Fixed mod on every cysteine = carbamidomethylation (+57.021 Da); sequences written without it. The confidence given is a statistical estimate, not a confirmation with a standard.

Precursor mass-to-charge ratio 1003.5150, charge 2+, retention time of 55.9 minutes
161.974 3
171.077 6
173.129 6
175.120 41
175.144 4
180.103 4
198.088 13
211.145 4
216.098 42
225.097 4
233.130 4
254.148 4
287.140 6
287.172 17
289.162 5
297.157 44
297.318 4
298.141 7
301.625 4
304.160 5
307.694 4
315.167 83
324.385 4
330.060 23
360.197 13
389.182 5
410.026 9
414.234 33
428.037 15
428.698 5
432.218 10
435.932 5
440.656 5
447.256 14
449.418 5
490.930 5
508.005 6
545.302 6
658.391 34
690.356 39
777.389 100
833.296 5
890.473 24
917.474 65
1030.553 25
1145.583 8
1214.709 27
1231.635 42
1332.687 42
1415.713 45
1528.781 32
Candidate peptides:
1) NTVVIM[Oxidation]TSNLGSDLIQER (0.99)
Mods: oxidation on M6
Calculated monoisotopic mass: 2005.0150 Da
Mass error: +0.2 ppm
Intensity explained: 59%
Observed mass: 2005.015 Da
Order taken from the database: N1-T2, I5-M6, S8-N9, G11-D13
Labelled peaks: y1 = 175.120, b2-H2O = 198.088, b2 = 216.098, y2-NH3 = 287.140, a3 = 287.172, b3-H2O = 297.157, b3-NH3 = 298.141, y2 = 304.160, b3 = 315.167, internal VIM[Oxidation] = 360.197, b4 = 414.234, y3 = 432.218, y4 = 545.302, y5 = 658.391, y8 = 917.474, y9 = 1030.553, y11 = 1231.635, y12 = 1332.687, y13-CH4SO = 1415.713

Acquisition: Proteins were cut into peptides with trypsin.